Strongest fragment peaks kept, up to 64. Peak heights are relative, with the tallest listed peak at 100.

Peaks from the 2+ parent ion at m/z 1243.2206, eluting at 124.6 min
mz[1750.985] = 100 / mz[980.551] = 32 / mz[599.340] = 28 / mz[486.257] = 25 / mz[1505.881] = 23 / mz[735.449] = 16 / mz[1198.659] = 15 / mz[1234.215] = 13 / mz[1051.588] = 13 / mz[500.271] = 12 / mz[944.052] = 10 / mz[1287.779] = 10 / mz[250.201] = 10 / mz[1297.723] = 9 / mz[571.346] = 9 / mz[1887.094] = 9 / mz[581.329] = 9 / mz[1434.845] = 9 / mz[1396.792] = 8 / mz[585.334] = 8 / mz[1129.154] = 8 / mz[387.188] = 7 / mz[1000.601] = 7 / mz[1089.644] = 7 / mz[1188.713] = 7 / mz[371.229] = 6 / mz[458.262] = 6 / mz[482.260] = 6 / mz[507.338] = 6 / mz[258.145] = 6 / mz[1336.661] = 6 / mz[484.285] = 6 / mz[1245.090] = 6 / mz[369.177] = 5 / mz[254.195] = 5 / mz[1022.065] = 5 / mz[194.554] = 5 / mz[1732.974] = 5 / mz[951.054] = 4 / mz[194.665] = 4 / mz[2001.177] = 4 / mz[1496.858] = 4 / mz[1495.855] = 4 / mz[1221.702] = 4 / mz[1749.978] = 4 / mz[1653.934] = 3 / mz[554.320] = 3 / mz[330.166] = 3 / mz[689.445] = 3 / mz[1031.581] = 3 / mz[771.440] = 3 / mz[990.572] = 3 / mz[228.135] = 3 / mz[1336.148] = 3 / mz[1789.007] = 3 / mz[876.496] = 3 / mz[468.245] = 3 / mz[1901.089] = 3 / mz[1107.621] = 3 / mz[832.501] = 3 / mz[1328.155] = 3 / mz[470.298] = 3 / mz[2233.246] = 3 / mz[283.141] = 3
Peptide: VETGVLK(+8.01)PGTVVVFAPANITTEVK(+8.01) (prob. 99%)
Modifications: a heavy SILAC label on K7 and a heavy SILAC label on K24; Calculated mass: 2484.4174 Da; Share of listed intensity explained: 84%; Bond coverage: 16 of 23; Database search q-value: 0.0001; Protein: Elongation factor 1-alpha 1 (eEF1alpha1, P08736); Position in protein: 267-290
Ions assigned: 254.20 is y2, 484.29 is y4, 585.33 is y5, 980.55 is y9, 1051.59 is y10, 1198.66 is y11, 1297.72 is y12, 1396.79 is y13, 1495.86 is y14, 1653.93 is y16, 1750.99 is y17, 1887.09 is y18, 944.05 is y18 2+, 1000.60 is y19 2+, 1129.15 is y22 2+, 330.17 is b3, 387.19 is b4, 486.26 is b5, 599.34 is b6, 735.45 is b7, 832.50 is b8, 990.57 is b10, 1089.64 is b11, 1188.71 is b12, 1287.78 is b13, 1434.85 is b14, 1505.88 is b15, 1901.09 is b19, 951.05 is b19 2+, 1732.97 is y17-H2O, 369.18 is b4-H2O, 468.25 is b5-H2O, 581.33 is b6-H2O, 1107.62 is b22-H2O 2+, 458.26 is a5, 571.35 is a6, 1234.22 is precursor-H2O 2+, 228.14 is int NI, 250.20 is int LK(+8.01), 258.15 is int TGV, 283.14 is int PAN, 371.23 is int TGVL, 1496.86 is y14 isotope

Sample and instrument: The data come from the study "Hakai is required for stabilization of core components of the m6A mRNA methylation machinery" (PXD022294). The sample material stems from Drosophila melanogaster. Recorded for this sample: strain: S2R+; material: cells; silac mix: Hakai knockdown (heavy) vs lacZ control knockdown (light), forward. Digestion was done with trypsin. Instrument: Q Exactive Plus (fragmentation by HCD).